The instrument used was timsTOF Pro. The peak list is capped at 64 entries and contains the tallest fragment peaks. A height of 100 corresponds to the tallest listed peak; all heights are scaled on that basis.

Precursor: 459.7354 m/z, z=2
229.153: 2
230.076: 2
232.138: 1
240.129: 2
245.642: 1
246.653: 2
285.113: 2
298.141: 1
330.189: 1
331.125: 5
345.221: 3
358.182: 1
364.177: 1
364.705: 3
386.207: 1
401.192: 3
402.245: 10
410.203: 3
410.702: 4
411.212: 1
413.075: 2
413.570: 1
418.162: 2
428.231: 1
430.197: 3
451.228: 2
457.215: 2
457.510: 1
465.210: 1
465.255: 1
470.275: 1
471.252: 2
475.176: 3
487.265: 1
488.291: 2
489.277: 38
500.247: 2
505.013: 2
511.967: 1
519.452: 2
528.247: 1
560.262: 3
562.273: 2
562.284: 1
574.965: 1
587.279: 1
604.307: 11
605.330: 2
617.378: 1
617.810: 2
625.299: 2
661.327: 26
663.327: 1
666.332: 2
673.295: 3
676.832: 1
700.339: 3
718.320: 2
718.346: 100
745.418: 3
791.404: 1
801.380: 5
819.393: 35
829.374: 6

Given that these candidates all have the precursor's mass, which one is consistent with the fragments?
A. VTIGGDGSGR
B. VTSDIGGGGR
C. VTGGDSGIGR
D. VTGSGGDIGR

C

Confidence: 0.99
Interpreted peaks:
int(GGD): 230.076
y2: 232.138
int(TGGD): 331.125
y3: 345.221
y9-H2O++: 401.192
y4: 402.245
y9++: 410.203
b5: 430.197
precursor-NH3++: 451.228
y5: 489.277
y6-NH3: 587.279
y6: 604.307
y7: 661.327
y8-H2O: 700.339
y8: 718.346
y9-H2O: 801.380
y9: 819.393